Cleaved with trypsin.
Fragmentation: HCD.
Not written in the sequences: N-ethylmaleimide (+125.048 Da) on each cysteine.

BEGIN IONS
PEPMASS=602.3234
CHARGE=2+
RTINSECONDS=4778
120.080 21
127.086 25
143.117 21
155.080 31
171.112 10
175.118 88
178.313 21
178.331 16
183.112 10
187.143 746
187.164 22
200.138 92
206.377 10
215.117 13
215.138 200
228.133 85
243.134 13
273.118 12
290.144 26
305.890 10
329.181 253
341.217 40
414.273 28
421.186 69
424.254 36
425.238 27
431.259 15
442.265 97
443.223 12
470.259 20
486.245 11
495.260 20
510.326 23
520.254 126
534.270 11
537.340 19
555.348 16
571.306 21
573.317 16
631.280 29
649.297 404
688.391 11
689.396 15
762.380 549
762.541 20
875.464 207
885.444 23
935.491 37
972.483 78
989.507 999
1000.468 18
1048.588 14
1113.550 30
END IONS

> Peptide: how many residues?
The peptide has 10 residues.

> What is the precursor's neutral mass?
Using (m/z − 1.00728) × 2, the mass is 1202.632 Da.

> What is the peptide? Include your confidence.
1. TINLLEVMDR 0.99

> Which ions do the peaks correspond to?
- y8, 989.51
- a2, 187.14
- y6, 762.38
- y5, 649.30
- b3, 329.18
- y7, 875.46
- b2, 215.14
- y4, 520.25
- b4, 442.27
- internal IN-CO, 200.14
- y1, 175.12
- internal IN, 228.13
- y8-NH3, 972.48
- y3, 421.19
- internal INL, 341.22
- b4-H2O, 424.25
- y5-H2O, 631.28
- a4, 414.27
- b4-NH3, 425.24
- y2, 290.14
- internal NLLE, 470.26
- y8++, 495.26
- b5-H2O, 537.34
- b5, 555.35
- internal LE, 243.13
- y2-NH3, 273.12

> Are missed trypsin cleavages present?
No missed sites.